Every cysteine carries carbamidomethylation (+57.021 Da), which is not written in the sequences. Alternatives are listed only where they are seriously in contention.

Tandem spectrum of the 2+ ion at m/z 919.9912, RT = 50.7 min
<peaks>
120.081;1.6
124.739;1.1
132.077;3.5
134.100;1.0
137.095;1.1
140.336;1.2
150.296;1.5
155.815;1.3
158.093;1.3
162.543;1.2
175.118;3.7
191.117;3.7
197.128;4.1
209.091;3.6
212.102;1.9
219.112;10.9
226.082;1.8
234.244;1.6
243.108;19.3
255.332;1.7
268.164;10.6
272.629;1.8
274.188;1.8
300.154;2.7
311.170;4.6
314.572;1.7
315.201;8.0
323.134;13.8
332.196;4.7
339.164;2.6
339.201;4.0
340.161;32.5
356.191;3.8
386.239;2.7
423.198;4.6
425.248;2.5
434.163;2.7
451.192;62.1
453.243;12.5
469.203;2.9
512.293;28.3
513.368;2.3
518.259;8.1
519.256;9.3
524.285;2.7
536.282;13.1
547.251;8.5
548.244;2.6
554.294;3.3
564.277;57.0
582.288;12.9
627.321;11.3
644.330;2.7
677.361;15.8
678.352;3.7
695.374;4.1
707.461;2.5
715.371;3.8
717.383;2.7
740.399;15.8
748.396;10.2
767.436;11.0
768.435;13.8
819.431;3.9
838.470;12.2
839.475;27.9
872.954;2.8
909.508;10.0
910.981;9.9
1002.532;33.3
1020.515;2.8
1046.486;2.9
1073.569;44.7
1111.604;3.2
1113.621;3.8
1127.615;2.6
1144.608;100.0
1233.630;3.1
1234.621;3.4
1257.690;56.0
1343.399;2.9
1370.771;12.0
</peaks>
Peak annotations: 175.12 (y1 +R), 274.19 (y2 +V), 512.29 (y4 +TH), 627.32 (y5 +D), 740.40 (y6 +I), 839.48 (y7 +V), 1002.53 (y8 +Y), 1073.57 (y9 +A), 1144.61 (y10 +A), 1257.69 (y11 +I), 1370.77 (y12 +L), 469.20 (b4), 582.29 (b5 +L), 695.37 (b6 +I), 158.09 (y1-NH3), 209.09 (b2-H2O), 323.13 (b3-H2O), 451.19 (b4-H2O), 564.28 (b5-H2O), 677.36 (b6-H2O), 678.35 (b6-NH3), 748.40 (b7-H2O), 819.43 (b8-H2O), 554.29 (a5), 910.98 (precursor-H2O++), 212.10 (PN internal), 243.11 (NQ internal), 340.16 (PNQ internal), 356.19 (NQL internal), 453.24 (PNQL internal)
Sequences that fit:
1. EPNQLIAAYVIDTHVR: 99%
Modifications: none | Elemental formula: C82H131N23O25 | Error: -0.4 ppm | Explained intensity: 73% | Protein: Cell adhesion molecule CEACAM21 (CEACAM21, Q3KPI0)

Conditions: The origin of the sample is Homo sapiens. How were the ions fragmented? By HCD.